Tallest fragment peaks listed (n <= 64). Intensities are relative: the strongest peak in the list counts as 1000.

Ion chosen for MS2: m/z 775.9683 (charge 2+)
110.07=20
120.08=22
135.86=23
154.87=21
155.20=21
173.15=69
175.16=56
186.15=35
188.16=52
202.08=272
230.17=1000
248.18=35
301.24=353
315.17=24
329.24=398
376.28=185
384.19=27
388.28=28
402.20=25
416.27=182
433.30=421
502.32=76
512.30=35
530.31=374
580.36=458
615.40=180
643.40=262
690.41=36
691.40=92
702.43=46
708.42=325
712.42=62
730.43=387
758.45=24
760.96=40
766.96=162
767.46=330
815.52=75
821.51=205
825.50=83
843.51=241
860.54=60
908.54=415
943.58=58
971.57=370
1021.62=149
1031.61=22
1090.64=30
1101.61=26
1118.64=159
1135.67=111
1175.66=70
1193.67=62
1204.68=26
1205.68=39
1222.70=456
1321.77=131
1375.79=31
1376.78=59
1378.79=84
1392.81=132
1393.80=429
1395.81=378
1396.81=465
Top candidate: [TMT6plex]-VSNLSLQFGK[TMT6plex] 0.99
Calculated monoisotopic mass: 1549.9234 Da; Precursor error: -0.9 ppm; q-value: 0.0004; Precursor neutral mass: 1549.922 Da; Residues the ladder does not order: none
Peak labels:
* 230.17 = tag ion
* 580.36 = y3
* 1222.70 = y9
* 433.30 = y2
* 908.54 = y6
* 329.24 = b1
* 730.43 = b5
* 530.31 = b3
* 971.57 = b7
* 301.24 = a1
* 767.46 = precursor-NH3++
* 708.42 = y4
* 643.40 = b4
* 843.51 = b6
* 821.51 = y5
* 376.28 = y1
* 416.27 = b2
* 615.40 = a4
* 766.96 = precursor-H2O++
* 1118.64 = b8
* 1021.62 = y7
* 1135.67 = y8
* 691.40 = y4-NH3
* 825.50 = b6-H2O
* 502.32 = a3
* 815.52 = a6
* 1175.66 = b9
* 712.42 = b5-H2O
* 943.58 = a7
* 702.43 = a5
* 1205.68 = y9-NH3
* 690.41 = y4-H2O
* 512.30 = b3-H2O
* 388.28 = a2
* 1204.68 = y9-H2O
* 1101.61 = b8-NH3
* 402.20 = int. SNLS
* 315.17 = int. SNL
* 120.08 = immonium F

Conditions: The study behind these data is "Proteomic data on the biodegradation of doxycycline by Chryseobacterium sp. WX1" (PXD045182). Sample origin: Chryseobacterium sp. P567. The proteins were cleaved with trypsin. Fragmentation by HCD; spectra measured on Orbitrap Exploris 480.